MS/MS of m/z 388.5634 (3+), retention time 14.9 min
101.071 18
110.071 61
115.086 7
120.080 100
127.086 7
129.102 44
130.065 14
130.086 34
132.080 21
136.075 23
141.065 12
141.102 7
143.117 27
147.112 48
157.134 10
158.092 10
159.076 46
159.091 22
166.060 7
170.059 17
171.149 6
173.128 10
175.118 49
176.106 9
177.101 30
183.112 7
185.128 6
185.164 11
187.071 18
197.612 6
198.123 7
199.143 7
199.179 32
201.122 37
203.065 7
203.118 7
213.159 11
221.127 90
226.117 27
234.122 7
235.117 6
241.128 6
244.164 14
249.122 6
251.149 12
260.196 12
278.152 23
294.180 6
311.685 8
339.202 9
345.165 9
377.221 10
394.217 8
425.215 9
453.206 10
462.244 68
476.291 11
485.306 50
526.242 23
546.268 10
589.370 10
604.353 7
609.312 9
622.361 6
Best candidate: LLSDLHPQLK
Probability: 90%
Other possibilities: none in contention
Elemental formula: C53H90N14O15
Precursor error: -2.3 ppm
Matched intensity: 25%
Bonds covered: 4 of 9
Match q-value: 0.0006
Measured neutral mass: 1162.668 Da
Residues whose order the peaks leave open: L1-L5, P7-Q8
Marked peaks:
Imm-H: 110.071
y4: 485.306
y1: 147.112
y1-H2O: 129.102
y1-NH3: 130.086
a2: 199.179
Imm-Q: 101.071
y2: 260.196
y5++: 311.685
y5: 622.361

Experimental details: The protease here was trypsin. The spectra come from Q Exactive HF, and fragmentation was by HCD.